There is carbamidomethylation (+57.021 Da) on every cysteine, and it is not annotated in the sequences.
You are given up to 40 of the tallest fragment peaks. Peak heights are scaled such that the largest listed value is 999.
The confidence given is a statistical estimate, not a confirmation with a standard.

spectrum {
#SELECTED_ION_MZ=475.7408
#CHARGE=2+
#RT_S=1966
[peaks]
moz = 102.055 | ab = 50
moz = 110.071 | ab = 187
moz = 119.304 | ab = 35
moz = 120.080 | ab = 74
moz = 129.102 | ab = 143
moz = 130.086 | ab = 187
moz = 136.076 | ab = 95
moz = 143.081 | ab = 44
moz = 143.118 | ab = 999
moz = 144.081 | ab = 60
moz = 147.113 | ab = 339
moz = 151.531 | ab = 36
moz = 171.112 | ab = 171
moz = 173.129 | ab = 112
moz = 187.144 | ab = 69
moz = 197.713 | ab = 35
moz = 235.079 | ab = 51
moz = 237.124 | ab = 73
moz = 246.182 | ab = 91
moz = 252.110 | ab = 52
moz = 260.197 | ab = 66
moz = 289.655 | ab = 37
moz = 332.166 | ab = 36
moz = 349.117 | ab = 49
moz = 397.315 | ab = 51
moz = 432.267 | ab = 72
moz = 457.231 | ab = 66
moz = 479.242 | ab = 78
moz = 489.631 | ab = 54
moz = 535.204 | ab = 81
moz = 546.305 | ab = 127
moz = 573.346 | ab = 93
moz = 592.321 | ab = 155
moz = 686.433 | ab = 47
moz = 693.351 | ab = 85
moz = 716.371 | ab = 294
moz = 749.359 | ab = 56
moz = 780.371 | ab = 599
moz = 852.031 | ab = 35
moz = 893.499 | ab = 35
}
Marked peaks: y1 +K = 147.113 | y2 +V = 246.182 | y3 +W = 432.267 | y4 +N = 546.305 | y5 +M[Oxidation] = 693.351 | y6 +S = 780.371 | b2 +GL = 171.112 | y1-H2O = 129.102 | y1-NH3 = 130.086 | y6-CH4SO = 716.371 | a2 = 143.118 | int(SM[Oxidation]N) = 349.117
Likeliest peptide: GLSM[Oxidation]NWVK (0.99)
PTMs: oxidation on M4 | Monoisotopic mass: 949.4691 Da | Mass error: -2.2 ppm | Bonds covered: 6 of 7 | From protein: Mitochondrial coenzyme A transporter SLC25A42 (SLC25A42, Q86VD7) | Location: 287-294 | Taxon: Homo sapiens | Order not fixed by the main ion series: G1-L2

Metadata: Origin (species): Homo sapiens. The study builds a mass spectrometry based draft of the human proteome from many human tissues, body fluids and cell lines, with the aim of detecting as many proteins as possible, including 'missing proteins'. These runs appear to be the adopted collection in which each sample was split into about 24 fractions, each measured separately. Proteins were subjected to digestion with trypsin. The technique used to fragment the peptides was HCD.